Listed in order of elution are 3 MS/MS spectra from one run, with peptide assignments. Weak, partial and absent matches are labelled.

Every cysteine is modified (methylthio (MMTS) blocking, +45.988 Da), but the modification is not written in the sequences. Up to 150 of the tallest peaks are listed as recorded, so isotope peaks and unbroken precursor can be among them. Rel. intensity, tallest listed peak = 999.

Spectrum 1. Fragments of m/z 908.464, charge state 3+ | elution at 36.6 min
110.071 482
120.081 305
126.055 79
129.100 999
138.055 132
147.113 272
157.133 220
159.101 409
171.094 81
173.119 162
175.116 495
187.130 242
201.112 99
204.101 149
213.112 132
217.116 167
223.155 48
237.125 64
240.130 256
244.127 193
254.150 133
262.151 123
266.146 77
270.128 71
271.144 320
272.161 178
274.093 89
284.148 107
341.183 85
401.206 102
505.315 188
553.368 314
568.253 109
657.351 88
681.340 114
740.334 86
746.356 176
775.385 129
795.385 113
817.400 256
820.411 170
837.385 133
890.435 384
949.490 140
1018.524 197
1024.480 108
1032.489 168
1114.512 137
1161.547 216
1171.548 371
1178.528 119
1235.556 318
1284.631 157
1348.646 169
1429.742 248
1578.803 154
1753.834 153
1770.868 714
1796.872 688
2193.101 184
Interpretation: SAIEKAGYPDKIVIGM[+15.9949]DVAASEFHR with an M+3 precursor
Reliability: 0.90
Also possible: none
Calculated mass: 2719.3640 Da | Share of listed intensity explained: 30% | Order taken from the database: S1-I3, K5-G7, P9-D10, K11-V13, M16-V18, A20-H24
Peak identities:
- imm H, 110.071
- imm F, 120.081
- y1+, 175.116
- b3-H2O+, 254.150
- b3+, 272.161
- int PDK, 341.183
- b4+, 401.206
- b7+, 657.351
- y6+, 746.356
- y7+, 817.400
- b8+, 820.411
- b10+, 1032.489
- y11-CH4SO+, 1171.548
- y10+, 1178.528
- y11+, 1235.556
- y12-CH4SO+, 1284.631
- y12+, 1348.646

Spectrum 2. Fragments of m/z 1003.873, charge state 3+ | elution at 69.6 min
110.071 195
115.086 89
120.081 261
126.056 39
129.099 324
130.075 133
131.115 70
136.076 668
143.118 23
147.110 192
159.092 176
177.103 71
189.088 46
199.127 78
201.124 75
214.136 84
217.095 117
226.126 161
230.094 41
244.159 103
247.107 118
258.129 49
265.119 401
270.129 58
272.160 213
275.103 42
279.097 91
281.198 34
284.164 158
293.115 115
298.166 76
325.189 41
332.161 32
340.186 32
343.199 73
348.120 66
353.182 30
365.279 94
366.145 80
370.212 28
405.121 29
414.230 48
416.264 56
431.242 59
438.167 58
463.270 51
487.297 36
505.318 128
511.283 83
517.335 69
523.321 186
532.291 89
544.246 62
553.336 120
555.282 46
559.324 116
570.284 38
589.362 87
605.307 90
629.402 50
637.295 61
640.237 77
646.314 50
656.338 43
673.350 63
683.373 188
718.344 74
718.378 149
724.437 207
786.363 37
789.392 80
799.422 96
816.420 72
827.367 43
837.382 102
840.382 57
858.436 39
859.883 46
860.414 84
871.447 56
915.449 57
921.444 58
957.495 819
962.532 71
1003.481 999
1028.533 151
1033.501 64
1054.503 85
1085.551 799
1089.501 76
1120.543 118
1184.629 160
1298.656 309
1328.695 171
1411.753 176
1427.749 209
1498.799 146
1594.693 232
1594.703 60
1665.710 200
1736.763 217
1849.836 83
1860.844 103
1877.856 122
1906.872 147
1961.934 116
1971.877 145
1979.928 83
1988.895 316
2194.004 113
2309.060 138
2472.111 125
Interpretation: KPQSELPISSFNVAVLNVGAPAAGMNAAVR with an M+1 precursor
Reliability: 0.90
Also possible: none
Calculated mass: 3007.5913 Da | Share of listed intensity explained: 28% | Order taken from the database: K1-E5, P7-N12, P21-A22, G24-N26, A27-R30
Peak identities:
- imm F, 120.081
- int VGAP, 325.189
- int ELP, 340.186
- y4+, 416.264
- int PQSEL, 555.282
- b5+, 570.284
- b12-NH3++, 656.338
- b6+, 683.373
- y7+, 718.378
- y8+, 789.392
- b15++, 799.422
- y10+, 957.495
- b18++, 962.532
- y11+, 1028.533
- y12+, 1085.551
- y13+, 1184.629
- y14+, 1298.656
- b12+, 1328.695
- y15+, 1411.753
- b13+, 1427.749
- b14+, 1498.799

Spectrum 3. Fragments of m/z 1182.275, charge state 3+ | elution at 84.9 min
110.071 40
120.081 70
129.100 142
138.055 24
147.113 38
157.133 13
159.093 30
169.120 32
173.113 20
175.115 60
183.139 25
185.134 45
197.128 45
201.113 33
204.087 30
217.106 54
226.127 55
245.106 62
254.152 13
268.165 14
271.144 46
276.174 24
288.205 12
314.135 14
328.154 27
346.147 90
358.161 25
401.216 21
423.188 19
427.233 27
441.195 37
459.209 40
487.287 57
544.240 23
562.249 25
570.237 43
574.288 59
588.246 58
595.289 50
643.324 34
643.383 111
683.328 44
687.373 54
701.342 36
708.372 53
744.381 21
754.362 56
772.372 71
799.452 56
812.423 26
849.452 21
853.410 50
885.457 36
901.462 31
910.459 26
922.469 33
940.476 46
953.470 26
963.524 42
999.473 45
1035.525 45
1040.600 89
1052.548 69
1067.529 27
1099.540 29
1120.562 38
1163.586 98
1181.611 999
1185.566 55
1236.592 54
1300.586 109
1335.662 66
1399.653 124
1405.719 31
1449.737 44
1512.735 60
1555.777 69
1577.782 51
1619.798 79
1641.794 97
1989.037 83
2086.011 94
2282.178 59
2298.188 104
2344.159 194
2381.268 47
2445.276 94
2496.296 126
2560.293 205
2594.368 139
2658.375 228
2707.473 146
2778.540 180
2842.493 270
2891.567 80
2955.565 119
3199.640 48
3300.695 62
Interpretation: ELTDELALVDVIEDKLKGEMM[+15.9949]DLQHGGLFLR with an M+1 precursor
Reliability: 0.50
Also possible: ELTDELALVDVIEDKLKGEM[+15.9949]MDLQHGGLFLR with an M+1 precursor, probability 0.40
The doubt is over which residue is modified.
Peak identities for the leading candidate:
- imm H, 110.071
- imm F, 120.081
- y2+, 288.205
- int DEL, 358.161
- b4-H2O+, 441.195
- b4+, 459.209
- b5-H2O+, 570.237
- b5+, 588.246
- y11-NH3++, 643.324
- b6-H2O+, 683.328
- b6+, 701.342
- a7+, 744.381
- b7-H2O+, 754.362
- b7+, 772.372
- y7+, 799.452
- b8+, 885.457
- y16-NH3++, 922.469
- y9+, 1040.600
- y18++, 1052.548
- b10+, 1099.540
- b14+, 1555.777
- y14+, 1619.798
- y17+, 1989.037
- y21-CH4SO+, 2381.268
- y21+, 2445.276
- y22-CH4SO+, 2496.296
- y22+, 2560.293

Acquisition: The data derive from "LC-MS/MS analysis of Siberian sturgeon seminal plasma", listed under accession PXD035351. This sample is of Acipenser baerii origin. Recorded for this sample: material: seminal plasma; treatment: LH-RH injection. The proteins had been digested by trypsin. Data were collected on Orbitrap Exploris 480.